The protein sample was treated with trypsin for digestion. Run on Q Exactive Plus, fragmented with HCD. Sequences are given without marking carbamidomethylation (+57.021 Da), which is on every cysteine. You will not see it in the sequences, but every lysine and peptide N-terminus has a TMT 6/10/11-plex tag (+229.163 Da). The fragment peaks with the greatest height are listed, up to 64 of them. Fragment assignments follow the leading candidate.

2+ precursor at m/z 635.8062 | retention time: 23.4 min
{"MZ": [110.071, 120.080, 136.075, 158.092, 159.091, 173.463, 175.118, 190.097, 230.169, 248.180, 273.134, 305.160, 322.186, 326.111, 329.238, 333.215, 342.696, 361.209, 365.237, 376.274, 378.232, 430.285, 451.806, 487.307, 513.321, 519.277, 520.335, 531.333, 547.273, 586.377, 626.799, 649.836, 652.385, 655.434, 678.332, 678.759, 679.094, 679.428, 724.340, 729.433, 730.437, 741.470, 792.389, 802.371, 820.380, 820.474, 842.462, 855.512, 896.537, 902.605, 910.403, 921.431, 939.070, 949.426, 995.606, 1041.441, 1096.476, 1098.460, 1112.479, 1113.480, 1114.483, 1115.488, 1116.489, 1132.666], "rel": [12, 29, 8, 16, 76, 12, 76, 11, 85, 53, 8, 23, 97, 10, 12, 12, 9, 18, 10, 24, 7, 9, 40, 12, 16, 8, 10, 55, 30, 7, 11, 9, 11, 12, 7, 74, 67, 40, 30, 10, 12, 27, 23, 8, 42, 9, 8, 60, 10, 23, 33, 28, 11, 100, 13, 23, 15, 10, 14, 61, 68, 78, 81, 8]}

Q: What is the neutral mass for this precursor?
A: 1269.598 Da, found by subtracting 1.00728 from the m/z and multiplying the difference by 2.

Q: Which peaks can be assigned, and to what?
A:
175.118: y1+
322.186: y2+
724.340: y5+
910.403: y7+
361.209: b1+
547.273: b3+
820.380: b5+
949.426: b6+
158.092: y1-NH3+
305.160: y2-NH3+
802.371: b5-H2O+
333.215: a1+
519.277: a3+
792.389: a5+
921.431: a6+
626.799: p-H2O++
120.080: imm. F
159.091: imm. W
230.169: tag ion

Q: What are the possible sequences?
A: MGESWEFR, near certain

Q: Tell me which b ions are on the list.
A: b1, b3, b5 and b6.

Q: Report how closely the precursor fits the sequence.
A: The computed m/z is 635.8080; the error is therefore -2.9 ppm.

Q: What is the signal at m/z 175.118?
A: It is y1+ at m/z 175.118: the last residue (R), charge 1+.